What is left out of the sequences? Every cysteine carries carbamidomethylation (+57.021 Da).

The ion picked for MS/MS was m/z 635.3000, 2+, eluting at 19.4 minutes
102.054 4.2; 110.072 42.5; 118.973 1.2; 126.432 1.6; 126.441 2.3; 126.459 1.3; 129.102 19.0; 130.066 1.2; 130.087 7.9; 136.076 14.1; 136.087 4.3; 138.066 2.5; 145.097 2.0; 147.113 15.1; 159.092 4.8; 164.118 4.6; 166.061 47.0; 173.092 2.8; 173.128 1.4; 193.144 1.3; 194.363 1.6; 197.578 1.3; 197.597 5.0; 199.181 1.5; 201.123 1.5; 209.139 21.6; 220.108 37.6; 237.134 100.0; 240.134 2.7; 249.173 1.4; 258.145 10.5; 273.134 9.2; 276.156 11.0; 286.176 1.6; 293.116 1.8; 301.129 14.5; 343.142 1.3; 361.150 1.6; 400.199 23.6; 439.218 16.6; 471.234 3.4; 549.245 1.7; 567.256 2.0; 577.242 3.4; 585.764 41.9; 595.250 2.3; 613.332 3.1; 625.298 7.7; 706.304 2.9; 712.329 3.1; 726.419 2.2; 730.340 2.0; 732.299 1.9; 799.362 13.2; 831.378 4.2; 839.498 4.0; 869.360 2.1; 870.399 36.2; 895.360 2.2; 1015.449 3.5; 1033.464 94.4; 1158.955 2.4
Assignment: VHYASSWYEK (prob. 99%)
Modified residues: none
Elemental formula: C60H80N14O17
Theoretical neutral mass: 1268.5826 Da
Mass error: +2.3 ppm
Intensity explained: 77%
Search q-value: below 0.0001
Taxon: Sordaria macrospora
Order not shown by the fragments: none
Ions assigned: 102.05 -> imm. E | 110.07 -> imm. H | 129.10 -> y1-H2O | 130.09 -> y1-NH3 | 136.08 -> imm. Y | 147.11 -> y1 | 159.09 -> imm. W | 209.14 -> a2 | 237.13 -> b2 | 258.15 -> y2-H2O | 273.13 -> internal HY-CO | 276.16 -> y2 | 293.12 -> internal YE | 301.13 -> internal HY | 343.14 -> internal SSW-H2O | 361.15 -> internal SSW | 400.20 -> b3 | 439.22 -> y3 | 471.23 -> b4 | 585.76 -> y9²⁺ | 625.30 -> y4 | 712.33 -> y5 | 799.36 -> y6 | 831.38 -> b7 | 870.40 -> y7 | 1015.45 -> y8-H2O | 1033.46 -> y8

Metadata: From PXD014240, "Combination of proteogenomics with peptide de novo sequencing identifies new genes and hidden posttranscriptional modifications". The sample was sourced from Sordaria macrospora. Recorded for this sample: strain: R19027 (wild type); genotype: wild type; genome: PRJNA391581; material: mycelium; time: 7 days; medium: BMM liquid medium; method: trypsin digestion, pH 8. The protein sample was treated with trypsin for digestion.